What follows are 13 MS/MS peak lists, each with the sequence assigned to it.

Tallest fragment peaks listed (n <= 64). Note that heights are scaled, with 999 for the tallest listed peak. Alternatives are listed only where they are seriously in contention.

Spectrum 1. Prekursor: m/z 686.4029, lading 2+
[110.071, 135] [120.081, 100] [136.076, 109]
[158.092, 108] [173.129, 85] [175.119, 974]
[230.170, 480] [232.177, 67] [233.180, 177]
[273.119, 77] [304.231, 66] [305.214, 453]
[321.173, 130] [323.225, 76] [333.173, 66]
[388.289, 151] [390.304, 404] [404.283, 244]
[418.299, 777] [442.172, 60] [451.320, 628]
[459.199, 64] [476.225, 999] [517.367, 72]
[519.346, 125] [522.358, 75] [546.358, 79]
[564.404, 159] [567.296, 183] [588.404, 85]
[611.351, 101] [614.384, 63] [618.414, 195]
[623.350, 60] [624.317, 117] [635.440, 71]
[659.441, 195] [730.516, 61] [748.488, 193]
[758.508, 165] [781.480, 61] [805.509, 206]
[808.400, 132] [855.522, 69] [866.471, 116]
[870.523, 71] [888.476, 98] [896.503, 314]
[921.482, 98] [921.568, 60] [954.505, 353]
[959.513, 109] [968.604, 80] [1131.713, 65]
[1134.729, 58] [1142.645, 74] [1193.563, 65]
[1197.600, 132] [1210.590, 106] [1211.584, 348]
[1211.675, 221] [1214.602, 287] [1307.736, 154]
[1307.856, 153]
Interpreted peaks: 451.320: y1 +K[+304.2071]; 564.404: y2 +L; 748.488: y4 +PS; 805.509: y5 +G; 954.505: y6 +C[+45.9877]; 418.299: b1 +[+304.2071]-I; 567.296: b2 +C[+45.9877]; 624.317: b3 +G; 808.400: b5 +PS; 921.482: b6 +L; 390.304: a1; 305.214: tag ion
Suggested sequence: [+304.2071]-IC[+45.9877]GPSLK[+304.2071]
ID confidence: 90%
Taxon: Mus musculus

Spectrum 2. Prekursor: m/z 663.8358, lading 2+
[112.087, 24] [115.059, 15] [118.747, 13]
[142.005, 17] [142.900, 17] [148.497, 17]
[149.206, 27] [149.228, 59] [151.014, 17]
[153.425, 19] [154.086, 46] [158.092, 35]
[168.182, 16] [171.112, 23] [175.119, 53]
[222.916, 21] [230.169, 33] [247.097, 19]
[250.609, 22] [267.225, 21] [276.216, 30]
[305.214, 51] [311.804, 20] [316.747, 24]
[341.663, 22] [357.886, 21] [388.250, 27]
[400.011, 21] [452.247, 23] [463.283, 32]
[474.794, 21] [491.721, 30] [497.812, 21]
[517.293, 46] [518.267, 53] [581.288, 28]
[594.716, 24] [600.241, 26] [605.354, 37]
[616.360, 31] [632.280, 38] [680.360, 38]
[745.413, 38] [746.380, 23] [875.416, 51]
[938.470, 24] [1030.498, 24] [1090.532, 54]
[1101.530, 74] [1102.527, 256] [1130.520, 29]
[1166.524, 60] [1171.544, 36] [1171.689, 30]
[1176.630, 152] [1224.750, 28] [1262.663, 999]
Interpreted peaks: 175.119: y1 +R; 518.267: y4 +QQS; 746.380: y6 +VE; 875.416: y7 +E; 452.247: b1 +(tmtpro)-M(ox); 581.288: b2 +E; 680.360: b3 +V; 158.092: y1-NH3; 517.293: b2-CH4SO; 616.360: b3-CH4SO; 112.087: imm(R-NH3); 305.214: tag ion
Suggested sequence: (tmtpro)-M(ox)EVEQQSR
ID confidence: 90%
Elemental formula: C47[13C]7H92N14[15N]2O20S
Precursor error: +0.0 ppm
Bond coverage: 5 of 7
Taxon: Mus musculus

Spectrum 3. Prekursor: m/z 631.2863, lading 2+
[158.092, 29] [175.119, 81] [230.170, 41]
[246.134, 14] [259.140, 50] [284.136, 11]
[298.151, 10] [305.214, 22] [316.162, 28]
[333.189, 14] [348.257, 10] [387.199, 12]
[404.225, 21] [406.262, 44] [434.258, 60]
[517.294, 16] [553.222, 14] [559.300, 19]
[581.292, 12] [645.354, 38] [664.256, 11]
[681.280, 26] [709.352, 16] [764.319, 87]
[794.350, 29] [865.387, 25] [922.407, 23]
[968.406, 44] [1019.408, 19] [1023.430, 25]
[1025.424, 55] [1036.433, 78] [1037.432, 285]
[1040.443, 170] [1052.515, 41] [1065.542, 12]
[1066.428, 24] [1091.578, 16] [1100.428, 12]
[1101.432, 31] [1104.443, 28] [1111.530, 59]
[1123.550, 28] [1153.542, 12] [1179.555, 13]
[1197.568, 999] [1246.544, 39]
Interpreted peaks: 175.119: y1 +R; 333.189: y3 +GT; 404.225: y4 +A; 553.222: y5 +C[+45.9877]; 681.280: y6 +Q; 434.258: b1 +[+304.2071]-E; 581.292: b2 +M[+15.9949]; 709.352: b3 +Q; 158.092: y1-NH3; 259.140: y2-NH3; 316.162: y3-NH3; 387.199: y4-NH3; 664.256: y6-NH3; 764.319: y7-CH4SO; 517.294: b2-CH4SO; 645.354: b3-CH4SO; 794.350: b4-CH4SO; 865.387: b5-CH4SO; 922.407: b6-CH4SO; 406.262: a1; 305.214: tag ion
Suggested sequence: [+304.2071]-EM[+15.9949]QC[+45.9877]AGTR
ID confidence: 90%
Taxon: Mus musculus

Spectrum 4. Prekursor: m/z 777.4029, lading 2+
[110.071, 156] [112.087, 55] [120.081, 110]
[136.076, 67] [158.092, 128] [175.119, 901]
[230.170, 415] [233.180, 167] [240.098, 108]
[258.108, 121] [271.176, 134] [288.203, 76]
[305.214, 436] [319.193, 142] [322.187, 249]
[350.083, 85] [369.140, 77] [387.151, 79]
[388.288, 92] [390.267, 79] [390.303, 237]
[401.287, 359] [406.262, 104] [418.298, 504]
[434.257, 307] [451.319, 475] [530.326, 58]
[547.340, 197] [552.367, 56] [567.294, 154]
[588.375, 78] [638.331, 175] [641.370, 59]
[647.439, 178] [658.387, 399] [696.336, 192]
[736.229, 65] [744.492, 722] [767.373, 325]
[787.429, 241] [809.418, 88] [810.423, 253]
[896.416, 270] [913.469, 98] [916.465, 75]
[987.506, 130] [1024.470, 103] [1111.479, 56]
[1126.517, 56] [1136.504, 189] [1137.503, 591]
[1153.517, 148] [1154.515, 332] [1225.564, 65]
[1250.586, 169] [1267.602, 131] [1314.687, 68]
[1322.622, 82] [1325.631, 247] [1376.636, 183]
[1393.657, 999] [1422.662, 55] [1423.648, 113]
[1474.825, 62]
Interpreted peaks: 175.119: y1 +R; 288.203: y2 +L; 401.287: y3 +L; 530.326: y4 +E; 658.387: y5 +Q; 787.429: y6 +E; 916.465: y7 +E; 987.506: y8 +A; 1136.504: y9 +C[+45.9877]; 418.298: b1 +[+304.2071]-L; 567.294: b2 +C[+45.9877]; 638.331: b3 +A; 767.373: b4 +E; 896.416: b5 +E; 1024.470: b6 +Q; 1153.517: b7 +E; 158.092: y1-NH3; 271.176: y2-NH3; 390.303: a1; 350.083: C[+45.9877]AE internal; 369.140: EEQ-H2O internal; 387.151: EEQ internal; 112.087: imm(R-NH3); 305.214: tag ion
Suggested sequence: [+304.2071]-LC[+45.9877]AEEQELLR
ID confidence: 90%
Taxon: Mus musculus

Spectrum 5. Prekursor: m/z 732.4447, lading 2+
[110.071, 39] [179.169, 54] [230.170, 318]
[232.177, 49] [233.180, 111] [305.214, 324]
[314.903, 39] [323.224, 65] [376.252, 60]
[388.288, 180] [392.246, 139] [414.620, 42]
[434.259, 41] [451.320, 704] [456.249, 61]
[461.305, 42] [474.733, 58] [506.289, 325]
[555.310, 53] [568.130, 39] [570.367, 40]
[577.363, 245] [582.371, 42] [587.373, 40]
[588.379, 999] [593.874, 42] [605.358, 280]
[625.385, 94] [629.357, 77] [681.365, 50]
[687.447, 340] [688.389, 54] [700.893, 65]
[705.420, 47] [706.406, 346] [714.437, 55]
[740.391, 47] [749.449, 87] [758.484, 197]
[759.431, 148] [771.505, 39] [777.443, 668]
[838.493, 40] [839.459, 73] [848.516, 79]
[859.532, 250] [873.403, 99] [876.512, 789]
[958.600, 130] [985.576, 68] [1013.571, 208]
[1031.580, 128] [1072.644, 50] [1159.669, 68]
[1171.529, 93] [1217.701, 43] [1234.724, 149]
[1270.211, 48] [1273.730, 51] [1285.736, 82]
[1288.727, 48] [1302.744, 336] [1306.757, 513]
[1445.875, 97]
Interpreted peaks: 451.320: y1 +K(tmtpro); 588.379: y2 +H; 687.447: y3 +V; 758.484: y4 +A; 859.532: y5 +T; 958.600: y6 +V; 1072.644: y7 +N; 392.246: b1 +(tmtpro)-S; 506.289: b2 +N; 605.358: b3 +V; 706.406: b4 +T; 777.443: b5 +A; 876.512: b6 +V; 1013.571: b7 +H; 570.367: y2-H2O; 688.389: b4-H2O; 759.431: b5-H2O; 577.363: a3; 749.449: a5; 848.516: a6; 985.576: a7; 110.071: imm(H); 305.214: tag ion
Suggested sequence: (tmtpro)-SNVTAVHK(tmtpro)
ID confidence: 99%
Elemental formula: C52[13C]14H112N14[15N]4O18
Precursor error: -0.3 ppm
Bond coverage: 7 of 7
Taxon: Mus musculus

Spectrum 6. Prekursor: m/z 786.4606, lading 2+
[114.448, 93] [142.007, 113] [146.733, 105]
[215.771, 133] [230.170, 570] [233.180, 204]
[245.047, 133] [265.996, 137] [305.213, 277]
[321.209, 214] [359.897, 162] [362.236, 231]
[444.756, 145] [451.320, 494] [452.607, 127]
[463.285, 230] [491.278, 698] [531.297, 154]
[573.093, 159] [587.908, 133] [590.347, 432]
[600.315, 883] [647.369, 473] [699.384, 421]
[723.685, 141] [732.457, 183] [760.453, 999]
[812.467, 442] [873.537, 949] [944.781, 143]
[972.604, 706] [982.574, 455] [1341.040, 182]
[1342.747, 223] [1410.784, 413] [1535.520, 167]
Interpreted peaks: 451.320: y1 +K[+304.2071]; 600.315: y2 +C[+45.9877]; 699.384: y3 +V; 812.467: y4 +L; 463.285: y5++ +L; 982.574: y6 +G; 362.236: b1 +[+304.2071]-G; 491.278: b2 +E; 590.347: b3 +V; 647.369: b4 +G; 760.453: b5 +L; 873.537: b6 +L; 972.604: b7 +V; 732.457: a5; 305.213: tag ion
Suggested sequence: [+304.2071]-GEVGLLVC[+45.9877]K[+304.2071]
ID confidence: 90%
Taxon: Mus musculus

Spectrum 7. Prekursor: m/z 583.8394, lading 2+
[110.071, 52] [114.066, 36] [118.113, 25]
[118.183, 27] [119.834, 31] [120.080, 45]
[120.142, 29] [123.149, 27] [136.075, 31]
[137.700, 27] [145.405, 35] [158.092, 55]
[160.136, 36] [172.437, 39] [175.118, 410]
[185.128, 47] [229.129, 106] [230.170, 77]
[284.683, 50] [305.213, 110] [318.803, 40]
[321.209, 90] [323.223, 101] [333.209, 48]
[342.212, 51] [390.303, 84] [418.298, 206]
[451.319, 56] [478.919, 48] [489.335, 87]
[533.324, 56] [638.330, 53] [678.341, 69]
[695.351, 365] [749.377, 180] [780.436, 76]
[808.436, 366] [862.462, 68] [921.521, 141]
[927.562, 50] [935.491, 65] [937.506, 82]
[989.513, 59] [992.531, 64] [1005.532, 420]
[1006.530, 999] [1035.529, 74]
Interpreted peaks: 175.118: y1 +R; 678.341: y6; 749.377: y7 +A; 418.298: b1 +[+304.2071]-L; 489.335: b2 +A; 638.330: b3 +C[+45.9877]; 695.351: b4 +G; 808.436: b5 +I; 921.521: b6 +I; 158.092: y1-NH3; 229.129: y2-NH3; 342.212: y3-NH3; 390.303: a1; 780.436: a5; 185.128: IA internal; 305.213: tag ion
Suggested sequence: [+304.2071]-LAC[+45.9877]GIIAR
ID confidence: 90%
Taxon: Mus musculus

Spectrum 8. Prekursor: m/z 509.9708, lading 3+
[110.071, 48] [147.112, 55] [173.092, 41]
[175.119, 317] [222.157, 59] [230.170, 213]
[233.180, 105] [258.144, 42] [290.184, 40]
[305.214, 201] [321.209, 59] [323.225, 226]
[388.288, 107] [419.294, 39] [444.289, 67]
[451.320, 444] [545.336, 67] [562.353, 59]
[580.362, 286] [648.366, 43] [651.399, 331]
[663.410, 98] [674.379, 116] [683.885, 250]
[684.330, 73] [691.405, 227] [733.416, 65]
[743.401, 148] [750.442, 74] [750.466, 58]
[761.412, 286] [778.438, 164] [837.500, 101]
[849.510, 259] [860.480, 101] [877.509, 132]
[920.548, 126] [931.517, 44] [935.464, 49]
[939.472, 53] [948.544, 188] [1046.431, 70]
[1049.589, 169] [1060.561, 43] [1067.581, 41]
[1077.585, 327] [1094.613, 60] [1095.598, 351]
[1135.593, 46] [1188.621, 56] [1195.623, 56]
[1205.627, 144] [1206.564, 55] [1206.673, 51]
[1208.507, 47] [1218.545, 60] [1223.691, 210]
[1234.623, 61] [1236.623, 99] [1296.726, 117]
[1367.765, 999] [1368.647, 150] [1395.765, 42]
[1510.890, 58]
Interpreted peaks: 451.320: y1 +K(tmtpro); 580.362: y2 +E; 651.399: y3 +A; 750.466: y4 +V; 837.500: y5 +S; 1067.581: y7 +TE; 691.405: b3 +(tmtpro)-RTE; 778.438: b4 +S; 877.509: b5 +V; 948.544: b6 +A; 1077.585: b7 +E; 562.353: y2-H2O; 1049.589: y7-H2O; 545.336: b2-NH3; 674.379: b3-NH3; 761.412: b4-NH3; 860.480: b5-NH3; 931.517: b6-NH3; 1060.561: b7-NH3; 663.410: a3; 750.442: a4; 849.510: a5; 920.548: a6; 258.144: SVA internal; 305.214: tag ion
Suggested sequence: (tmtpro)-RTESVAEK(tmtpro)
ID confidence: 99%
Elemental formula: C53[13C]14H116N14[15N]4O21
Precursor error: -0.5 ppm
Bond coverage: 6 of 7

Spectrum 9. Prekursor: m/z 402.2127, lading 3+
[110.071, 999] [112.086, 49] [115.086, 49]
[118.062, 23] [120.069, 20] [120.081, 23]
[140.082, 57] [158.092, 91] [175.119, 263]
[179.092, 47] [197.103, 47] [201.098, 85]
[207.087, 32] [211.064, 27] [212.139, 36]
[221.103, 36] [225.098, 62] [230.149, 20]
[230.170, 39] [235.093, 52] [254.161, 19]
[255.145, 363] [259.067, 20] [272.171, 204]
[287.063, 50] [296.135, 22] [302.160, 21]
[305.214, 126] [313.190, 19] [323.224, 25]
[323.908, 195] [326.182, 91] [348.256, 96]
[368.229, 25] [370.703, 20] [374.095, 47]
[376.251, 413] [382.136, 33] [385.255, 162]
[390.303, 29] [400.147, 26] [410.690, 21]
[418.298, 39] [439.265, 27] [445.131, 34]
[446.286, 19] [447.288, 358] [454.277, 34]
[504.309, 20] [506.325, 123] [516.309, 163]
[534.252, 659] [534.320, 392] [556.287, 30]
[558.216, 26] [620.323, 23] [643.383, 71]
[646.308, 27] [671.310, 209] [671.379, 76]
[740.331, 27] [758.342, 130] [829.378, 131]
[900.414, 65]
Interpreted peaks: 175.119: y1 +R; 272.171: y2 +P; 385.255: y3 +L; 534.252: y4 +C[+45.9877]; 671.310: y5 +H; 758.342: y6 +S; 829.378: y7 +A; 376.251: b1 +[+304.2071]-A; 447.288: b2 +A; 534.320: b3 +S; 671.379: b4 +H; 410.690: b5++ +C[+45.9877]; 158.092: y1-NH3; 254.161: y2-H2O; 255.145: y2-NH3; 368.229: y3-NH3; 740.331: y6-H2O; 516.309: b3-H2O; 348.256: a1; 506.325: a3; 643.383: a4; 197.103: SH-CO internal; 207.087: SH-H2O internal; 225.098: SH internal; 259.067: HC[+45.9877]-CO internal; 287.063: HC[+45.9877] internal; 296.135: ASH internal; 374.095: SHC[+45.9877] internal; 400.147: HC[+45.9877]L internal; 445.131: ASHC[+45.9877] internal; 110.071: imm(H); 112.086: imm(R-NH3); 305.214: tag ion
Suggested sequence: [+304.2071]-AASHC[+45.9877]LPR
ID confidence: 90%
Taxon: Mus musculus

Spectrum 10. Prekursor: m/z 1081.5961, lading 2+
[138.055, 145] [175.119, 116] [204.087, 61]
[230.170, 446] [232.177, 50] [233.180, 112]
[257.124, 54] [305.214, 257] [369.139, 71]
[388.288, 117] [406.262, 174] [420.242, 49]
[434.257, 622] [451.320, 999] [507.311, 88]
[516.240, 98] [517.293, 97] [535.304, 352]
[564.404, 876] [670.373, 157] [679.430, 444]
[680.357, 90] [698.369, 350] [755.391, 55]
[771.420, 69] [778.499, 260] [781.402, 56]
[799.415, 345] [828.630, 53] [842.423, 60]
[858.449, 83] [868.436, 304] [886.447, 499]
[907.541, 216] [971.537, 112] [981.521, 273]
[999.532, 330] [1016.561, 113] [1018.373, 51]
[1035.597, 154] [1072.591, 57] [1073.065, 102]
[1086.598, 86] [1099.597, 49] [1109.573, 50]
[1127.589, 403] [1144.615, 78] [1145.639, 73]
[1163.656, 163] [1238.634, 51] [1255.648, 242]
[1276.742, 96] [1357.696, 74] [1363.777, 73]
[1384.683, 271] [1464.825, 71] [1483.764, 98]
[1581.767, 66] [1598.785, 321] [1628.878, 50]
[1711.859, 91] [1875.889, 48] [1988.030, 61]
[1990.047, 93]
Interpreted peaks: 451.320: y1 +K(tmtpro); 564.404: y2 +I; 679.430: y3 +D; 778.499: y4 +V; 907.541: y5 +E; 1035.597: y6 +Q; 1163.656: y7 +Q; 1276.742: y8 +L; 1363.777: y9 +S; 1464.825: y10 +T; 434.257: b1 +(tmtpro)-E; 535.304: b2 +T; 698.369: b3 +Y; 799.415: b4 +T; 886.447: b5 +S; 999.532: b6 +L; 1127.589: b7 +Q; 1255.648: b8 +Q; 1384.683: b9 +E; 1483.764: b10 +V; 1598.785: b11 +D; 1711.859: b12 +I; 1145.639: y7-H2O; 517.293: b2-H2O; 680.357: b3-H2O; 781.402: b4-H2O; 868.436: b5-H2O; 981.521: b6-H2O; 1109.573: b7-H2O; 1581.767: b11-NH3; 406.262: a1; 507.311: a2; 670.373: a3; 771.420: a4; 858.449: a5; 971.537: a6; 1099.597: a7; 1072.591: precursor-H2O++; 257.124: QQ internal; 305.214: tag ion
Suggested sequence: (tmtpro)-ETYTSLQQEVDIK(tmtpro)
ID confidence: 99%
Elemental formula: C83[13C]14H158N18[15N]4O32
Precursor error: +0.6 ppm
Bond coverage: 12 of 12
Taxon: Mus musculus

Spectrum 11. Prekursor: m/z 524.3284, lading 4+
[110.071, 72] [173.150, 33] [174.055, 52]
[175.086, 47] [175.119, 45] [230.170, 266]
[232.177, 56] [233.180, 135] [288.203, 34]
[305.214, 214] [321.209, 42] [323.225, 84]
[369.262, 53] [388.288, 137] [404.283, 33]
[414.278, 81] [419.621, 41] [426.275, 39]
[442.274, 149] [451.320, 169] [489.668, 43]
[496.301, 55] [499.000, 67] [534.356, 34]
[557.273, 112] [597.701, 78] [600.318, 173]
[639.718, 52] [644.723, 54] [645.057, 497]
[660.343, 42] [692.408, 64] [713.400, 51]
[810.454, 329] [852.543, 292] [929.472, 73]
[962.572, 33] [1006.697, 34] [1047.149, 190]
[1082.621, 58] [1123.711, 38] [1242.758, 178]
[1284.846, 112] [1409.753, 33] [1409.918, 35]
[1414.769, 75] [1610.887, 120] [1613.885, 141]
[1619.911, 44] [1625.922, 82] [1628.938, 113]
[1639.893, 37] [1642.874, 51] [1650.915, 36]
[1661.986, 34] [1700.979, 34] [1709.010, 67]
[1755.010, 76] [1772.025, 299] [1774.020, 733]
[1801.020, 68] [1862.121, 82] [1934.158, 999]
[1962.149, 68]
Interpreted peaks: 451.320: y1 +K[+304.2071]; 600.318: y2 +C[+45.9877]; 713.400: y3 +L; 810.454: y4 +P; 1242.758: y5 +K[+304.2071]; 369.262: b1++ +[+304.2071]-K[+304.2071]; 852.543: b2 +D; 1284.846: b3 +K[+304.2071]; 499.000: b5+++ +PL; 305.214: tag ion
Suggested sequence: [+304.2071]-K[+304.2071]DK[+304.2071]PLC[+45.9877]K[+304.2071]
ID confidence: 90%

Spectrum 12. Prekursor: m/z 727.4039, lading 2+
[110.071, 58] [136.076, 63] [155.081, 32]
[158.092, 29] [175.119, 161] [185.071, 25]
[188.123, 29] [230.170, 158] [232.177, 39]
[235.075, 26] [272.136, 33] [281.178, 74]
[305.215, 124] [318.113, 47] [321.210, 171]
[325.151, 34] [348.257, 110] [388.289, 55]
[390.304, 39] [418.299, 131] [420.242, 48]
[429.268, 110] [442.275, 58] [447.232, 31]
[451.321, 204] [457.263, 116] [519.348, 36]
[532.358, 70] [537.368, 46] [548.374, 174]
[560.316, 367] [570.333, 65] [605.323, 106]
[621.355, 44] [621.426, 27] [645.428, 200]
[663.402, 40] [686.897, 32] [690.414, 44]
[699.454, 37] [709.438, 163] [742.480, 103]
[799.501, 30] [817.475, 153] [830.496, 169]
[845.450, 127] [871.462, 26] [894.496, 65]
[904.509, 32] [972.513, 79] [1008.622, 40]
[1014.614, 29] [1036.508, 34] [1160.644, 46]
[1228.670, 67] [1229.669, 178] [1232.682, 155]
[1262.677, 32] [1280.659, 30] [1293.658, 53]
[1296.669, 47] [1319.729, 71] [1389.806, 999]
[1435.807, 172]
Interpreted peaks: 175.119: y1 +R; 447.232: y4 +ASN; 560.316: y5 +I; 1036.508: y9; 418.299: b1 +(tmtpro)-L; 519.348: b2 +T; 894.496: b5 +M(ox)LD; 158.092: y1-NH3; 272.136: y2-NH3; 871.462: y8-CH4SO; 972.513: y9-CH4SO; 830.496: b5-CH4SO; 1014.614: b7-CH4SO; 1262.677: b9-NH3; 390.304: a1; 305.215: tag ion
Suggested sequence: (tmtpro)-LTM(ox)LDIASNR
ID confidence: 99%
Elemental formula: C55[13C]7H109N15[15N]2O20S
Precursor error: +0.1 ppm
Bond coverage: 5 of 9
Taxon: Mus musculus

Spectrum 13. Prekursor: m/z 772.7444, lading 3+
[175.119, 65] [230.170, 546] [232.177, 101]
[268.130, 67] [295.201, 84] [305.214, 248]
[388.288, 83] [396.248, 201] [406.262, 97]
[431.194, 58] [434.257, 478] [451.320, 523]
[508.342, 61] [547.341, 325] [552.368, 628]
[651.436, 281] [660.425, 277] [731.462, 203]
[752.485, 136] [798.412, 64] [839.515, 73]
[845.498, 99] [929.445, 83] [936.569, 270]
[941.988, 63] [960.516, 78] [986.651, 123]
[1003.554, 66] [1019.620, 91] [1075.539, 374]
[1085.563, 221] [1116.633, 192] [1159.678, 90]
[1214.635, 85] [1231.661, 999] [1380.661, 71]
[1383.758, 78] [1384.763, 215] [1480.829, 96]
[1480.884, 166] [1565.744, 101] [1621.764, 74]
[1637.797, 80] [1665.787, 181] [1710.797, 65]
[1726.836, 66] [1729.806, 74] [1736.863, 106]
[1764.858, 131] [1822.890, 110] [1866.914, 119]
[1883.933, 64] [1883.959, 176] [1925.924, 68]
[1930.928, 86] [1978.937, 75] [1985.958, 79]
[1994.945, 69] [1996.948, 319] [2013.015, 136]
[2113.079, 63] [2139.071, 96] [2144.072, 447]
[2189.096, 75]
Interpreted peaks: 451.320: y1 +K[+304.2071]; 552.368: y2 +T; 651.436: y3 +V; 752.485: y4 +T; 839.515: y5 +S; 936.569: y6 +P; 1085.563: y7 +C[+45.9877]; 941.988: y14++; 434.257: b1 +[+304.2071]-E; 547.341: b2 +L; 660.425: b3 +L; 731.462: b4 +A; 845.498: b5 +N; 1116.633: b7 +RD; 1231.661: b8 +D; 1380.661: b9 +C[+45.9877]; 1665.787: b12 +PST; 1764.858: b13 +V; 1214.635: b8-NH3; 406.262: a1; 1637.797: a12; 1736.863: a13; 305.214: tag ion
Suggested sequence: [+304.2071]-ELLANRDDC[+45.9877]PSTVTK[+304.2071]
ID confidence: 90%
Taxon: Mus musculus

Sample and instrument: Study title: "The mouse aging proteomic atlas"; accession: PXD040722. Species sampled: Mus musculus. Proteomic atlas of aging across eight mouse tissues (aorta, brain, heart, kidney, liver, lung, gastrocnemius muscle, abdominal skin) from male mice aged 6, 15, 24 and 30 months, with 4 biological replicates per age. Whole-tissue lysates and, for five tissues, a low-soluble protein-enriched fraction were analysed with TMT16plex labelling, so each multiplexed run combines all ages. Peptides were generated by digestion with trypsin. Instrument = Orbitrap Fusion Lumos.